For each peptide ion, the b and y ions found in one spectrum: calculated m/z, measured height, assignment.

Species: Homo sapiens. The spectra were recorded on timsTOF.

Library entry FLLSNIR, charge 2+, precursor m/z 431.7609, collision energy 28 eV
- 261.160,145 (b2)
- 374.244,45 (b3)
- 402.246,152 (y3)
- 461.276,40 (b4)
- 489.278,255 (y4)
- 602.362,1000 (y5)
- 715.446,148 (y6)

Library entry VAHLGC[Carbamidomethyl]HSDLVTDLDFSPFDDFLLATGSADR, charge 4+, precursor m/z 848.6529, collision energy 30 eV
- 339.164,637 (y7(2+))
- 361.183,316 (y3)
- 395.706,537 (y8(2+))
- 448.215,368 (y4)
- 452.248,726 (y9(2+))
- 505.237,637 (y5)
- 525.783,453 (y10(2+))
- 595.293,458 (b11(2+))
- 606.284,374 (y6)
- 645.817,621 (b12(2+))
- 677.321,1000 (y7)
- 703.330,616 (b13(2+))
- 759.872,337 (b14(2+))
- 762.870,474 (y14(2+))
- 775.367,353 (b7)
- 790.405,416 (y8)
- 817.386,547 (b15(2+))
- 890.920,242 (b16(2+))
- 903.489,326 (y9)
- 934.436,247 (b17(2+))
- 1050.558,305 (y10)
- 1051.489,316 (y19(2+))
- 1056.496,505 (b19(2+))
- 1165.585,305 (y11)
- 1171.523,384 (b21(2+))
- 1189.578,179 (b11)
- 1245.057,263 (b22(2+))
- 1301.600,279 (b23(2+))
- 1309.119,416 (y24(2+))
- 1393.660,521 (b25(2+))

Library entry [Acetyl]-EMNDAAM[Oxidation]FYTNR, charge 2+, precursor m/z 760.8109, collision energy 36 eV
- 289.162,420 (y2)
- 390.210,413 (y3)
- 417.144,348 (b3)
- 532.171,114 (b4)
- 553.273,295 (y4)
- 603.208,261 (b5)
- 674.245,231 (b6)
- 700.341,1000 (y5)
- 821.280,428 (b7)
- 847.377,371 (y6)
- 918.414,307 (y7)
- 968.349,254 (b8)
- 989.451,386 (y8)
- 1104.478,254 (y9)
- 1131.412,193 (b9)
- 1218.521,352 (y10)

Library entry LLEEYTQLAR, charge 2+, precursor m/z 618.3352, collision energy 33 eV
- 227.175,144 (b2)
- 356.218,217 (b3)
- 359.240,262 (y3)
- 485.261,191 (b4)
- 487.299,185 (y4)
- 588.346,292 (y5)
- 648.324,151 (b5)
- 751.410,540 (y6)
- 877.430,63 (b7)
- 880.452,125 (y7)
- 990.514,111 (b8)
- 1009.495,1000 (y8)
- 1122.579,82 (y9)

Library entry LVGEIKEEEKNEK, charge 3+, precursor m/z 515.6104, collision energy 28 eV
- 276.155,435 (y2)
- 390.198,382 (y3)
- 518.293,389 (y4)
- 573.804,511 (y9(2+))
- 638.325,492 (y10(2+))
- 647.336,344 (y5)
- 666.836,1000 (y11(2+))
- 699.859,447 (b12(2+))
- 716.370,340 (y12(2+))
- 776.378,233 (y6)
- 905.421,374 (y7)
- 1033.516,496 (y8)

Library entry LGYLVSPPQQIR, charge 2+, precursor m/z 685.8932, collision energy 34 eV
- 334.176,525 (b3)
- 416.262,728 (y3)
- 447.260,620 (b4)
- 633.361,570 (b6)
- 641.373,291 (y5)
- 738.426,1000 (y6)
- 825.458,354 (y7)
- 924.526,184 (y8)
- 955.525,184 (b9)
- 1037.610,215 (y9)
- 1083.583,196 (b10)
- 1257.695,449 (y11)